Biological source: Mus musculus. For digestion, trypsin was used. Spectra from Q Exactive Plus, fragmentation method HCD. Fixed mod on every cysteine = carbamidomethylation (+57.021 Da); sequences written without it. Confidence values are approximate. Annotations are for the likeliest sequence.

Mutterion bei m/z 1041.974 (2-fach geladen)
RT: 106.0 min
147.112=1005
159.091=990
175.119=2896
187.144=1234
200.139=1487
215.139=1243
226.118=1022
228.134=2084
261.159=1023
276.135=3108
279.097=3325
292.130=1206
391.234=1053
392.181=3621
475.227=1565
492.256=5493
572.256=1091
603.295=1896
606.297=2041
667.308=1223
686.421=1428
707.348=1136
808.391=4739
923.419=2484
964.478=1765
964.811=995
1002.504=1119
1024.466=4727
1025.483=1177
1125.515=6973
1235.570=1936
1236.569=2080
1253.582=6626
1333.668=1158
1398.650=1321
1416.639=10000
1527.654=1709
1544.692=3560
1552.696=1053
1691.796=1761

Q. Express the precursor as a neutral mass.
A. Neutral mass = 2 × (m/z − 1.00728) = 2081.933 Da.

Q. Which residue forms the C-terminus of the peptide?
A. Arginine, i.e. R.

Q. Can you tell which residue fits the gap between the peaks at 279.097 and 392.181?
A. The two peaks differ by 113.084; this matches leucine or isoleucine (L/I), residue mass 113.084.

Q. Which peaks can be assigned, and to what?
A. 175.119 y1 | 492.256 y4 | 606.297 y5 | 707.348 y6 | 808.391 y7 | 923.419 y8 | 1024.466 y9 | 1125.515 y10 | 1253.582 y11 | 1416.639 y12 | 1544.692 y13 | 279.097 b2 | 392.181 b3 | 667.308 b5 | 475.227 y4-NH3 | 1235.570 y11-H2O | 1527.654 y13-NH3 | 261.159 int(IF) | 276.135 int(FQ) | 292.130 int(QY) | 1236.569 y11-H2O M+1

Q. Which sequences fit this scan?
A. YDIFQYQTTN(deam)TTNPGYR [99%]